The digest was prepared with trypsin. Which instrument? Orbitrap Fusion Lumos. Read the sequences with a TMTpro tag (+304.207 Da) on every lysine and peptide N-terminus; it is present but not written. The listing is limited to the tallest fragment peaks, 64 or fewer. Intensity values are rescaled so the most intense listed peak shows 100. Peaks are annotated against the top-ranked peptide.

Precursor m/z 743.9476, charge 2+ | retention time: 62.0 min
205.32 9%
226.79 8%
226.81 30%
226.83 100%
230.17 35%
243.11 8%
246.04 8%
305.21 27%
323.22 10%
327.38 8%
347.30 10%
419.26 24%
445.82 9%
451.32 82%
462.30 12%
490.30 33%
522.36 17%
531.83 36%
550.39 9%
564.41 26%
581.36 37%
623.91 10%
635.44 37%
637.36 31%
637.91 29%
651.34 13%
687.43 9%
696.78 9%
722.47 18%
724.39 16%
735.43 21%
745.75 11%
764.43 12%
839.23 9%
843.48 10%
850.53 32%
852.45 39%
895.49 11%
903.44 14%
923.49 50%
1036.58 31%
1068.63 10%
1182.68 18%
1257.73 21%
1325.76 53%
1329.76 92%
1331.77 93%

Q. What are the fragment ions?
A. 451.32 y1, 564.41 y2, 635.44 y3, 850.53 y5, 1068.63 y7, 419.26 b1, 490.30 b2, 637.36 b3, 724.39 b4, 852.45 b5, 923.49 b6, 1036.58 b7, 462.30 a2, 895.49 a6, 735.43 prec-NH3^2, 305.21 intact tag

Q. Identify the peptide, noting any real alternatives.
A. {"NAFSQALK": "99%"}

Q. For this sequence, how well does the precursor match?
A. From the calculated m/z, 743.9473, an error of +0.4 ppm follows.